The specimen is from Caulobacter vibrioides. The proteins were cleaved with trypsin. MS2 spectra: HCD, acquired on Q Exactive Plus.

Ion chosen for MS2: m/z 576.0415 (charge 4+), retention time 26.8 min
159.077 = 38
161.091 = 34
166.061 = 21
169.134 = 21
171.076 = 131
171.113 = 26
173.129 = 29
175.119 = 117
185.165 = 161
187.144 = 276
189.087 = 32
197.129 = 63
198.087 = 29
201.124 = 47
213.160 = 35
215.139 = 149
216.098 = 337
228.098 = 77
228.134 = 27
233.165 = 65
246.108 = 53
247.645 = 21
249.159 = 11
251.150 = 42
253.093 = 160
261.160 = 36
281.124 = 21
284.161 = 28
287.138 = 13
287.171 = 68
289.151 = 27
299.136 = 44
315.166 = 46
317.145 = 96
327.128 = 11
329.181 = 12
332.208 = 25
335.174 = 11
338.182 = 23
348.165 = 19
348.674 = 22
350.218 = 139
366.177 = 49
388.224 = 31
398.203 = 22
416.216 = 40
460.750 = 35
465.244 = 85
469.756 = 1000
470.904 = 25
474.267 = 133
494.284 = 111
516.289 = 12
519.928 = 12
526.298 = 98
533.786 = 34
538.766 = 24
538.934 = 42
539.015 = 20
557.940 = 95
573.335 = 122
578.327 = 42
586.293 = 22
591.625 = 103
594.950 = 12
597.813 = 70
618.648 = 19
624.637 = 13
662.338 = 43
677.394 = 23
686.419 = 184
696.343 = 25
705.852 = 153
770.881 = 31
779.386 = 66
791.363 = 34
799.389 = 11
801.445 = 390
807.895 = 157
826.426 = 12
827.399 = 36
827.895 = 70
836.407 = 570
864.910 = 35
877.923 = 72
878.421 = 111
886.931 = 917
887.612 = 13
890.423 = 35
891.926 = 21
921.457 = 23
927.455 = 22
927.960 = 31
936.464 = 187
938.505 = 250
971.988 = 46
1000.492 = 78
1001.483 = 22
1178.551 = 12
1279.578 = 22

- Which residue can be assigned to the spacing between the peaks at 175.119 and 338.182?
  It works out to 163.063, which fits tyrosine (Y) (residue mass 163.063).

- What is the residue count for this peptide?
  Residues: 21.

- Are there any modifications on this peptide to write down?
  No, none.

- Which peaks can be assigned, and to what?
  159.077 int(TG)
161.091 int(TS-CO)
171.076 int(TS-H2O)
171.113 int(AV)
173.129 int(VT-CO)
175.119 y1
187.144 a2
189.087 int(TS)
197.129 b2-H2O
198.087 int(SGA-H2O)
201.124 int(VT)
215.139 b2
216.098 int(SGA)
228.098 int(TSG-H2O)
228.134 int(GAV)
246.108 int(TSG)
247.645 y3 2+
284.161 b3-H2O
315.166 int(SGAV)
317.145 int(TSGA)
329.181 int(GAVT)
338.182 y2
348.674 y5 2+
470.904 y11 3+
494.284 y3
519.928 y12 3+
533.786 y8 2+
538.934 y13 3+
557.940 y14 3+
591.625 y15 3+
597.813 y9 2+
662.338 y10 2+
696.343 y5
705.852 y11 2+
779.386 y12 2+
799.389 y13-NH3 2+
807.895 y13 2+
827.399 y14-H2O 2+
827.895 y14-NH3 2+
836.407 y14 2+
877.923 y15-H2O 2+
878.421 y15-NH3 2+
886.931 y15 2+
927.455 y16-H2O 2+
927.960 y16-NH3 2+
936.464 y16 2+
971.988 y17 2+
1000.492 y18 2+

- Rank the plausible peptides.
    ITSGAVTGGFSEQKLESDRYR	99%
Another precursor seems to contribute: VIHDLVGIER, 2+, precursor 575.83. Ions: b2 213.160, b3 350.218, b4 465.244, y4 474.267, y5 573.335, b5 578.327, b6 677.394, y6 686.419, y7 801.445, y8 938.505